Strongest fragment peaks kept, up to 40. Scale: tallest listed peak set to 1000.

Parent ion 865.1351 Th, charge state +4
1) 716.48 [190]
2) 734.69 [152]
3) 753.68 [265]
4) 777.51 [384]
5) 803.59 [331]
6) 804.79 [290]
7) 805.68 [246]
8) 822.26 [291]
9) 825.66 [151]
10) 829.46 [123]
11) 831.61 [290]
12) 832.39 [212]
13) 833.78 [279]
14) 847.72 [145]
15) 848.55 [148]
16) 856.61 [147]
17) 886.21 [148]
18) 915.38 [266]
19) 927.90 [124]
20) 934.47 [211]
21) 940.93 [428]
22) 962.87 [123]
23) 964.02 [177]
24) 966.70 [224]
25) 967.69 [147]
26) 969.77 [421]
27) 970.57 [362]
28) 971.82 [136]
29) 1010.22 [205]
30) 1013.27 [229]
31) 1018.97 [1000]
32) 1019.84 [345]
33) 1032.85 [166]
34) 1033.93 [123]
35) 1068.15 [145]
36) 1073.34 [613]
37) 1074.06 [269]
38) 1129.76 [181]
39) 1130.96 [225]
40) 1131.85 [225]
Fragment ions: 969.77 = y26+++; 803.59 = y8; 915.38 = y17++; 753.68 = y20+++ or b20+++; 966.70 = y9; 716.48 = y7; 1032.85 = b18++; 825.66 = b8; 967.69 = y9 M+1
Interpretation: GALYFSGEHTHEHYN[Deamidated]GYVHGAYYSGIDAANR, tentative

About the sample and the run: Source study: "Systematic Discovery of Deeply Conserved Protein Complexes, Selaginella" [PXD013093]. The biological source of the sample is Selaginella moellendorffii. Recorded for this sample: run type: fraction series; material: green tissue; extract: native protein extract, size exclusion chromatography; fraction: SEC fraction 26. The digest was prepared with trypsin. The mass spectrometer was Orbitrap Fusion Lumos. Fragment masses are of low resolution, good to about 0.5 m/z.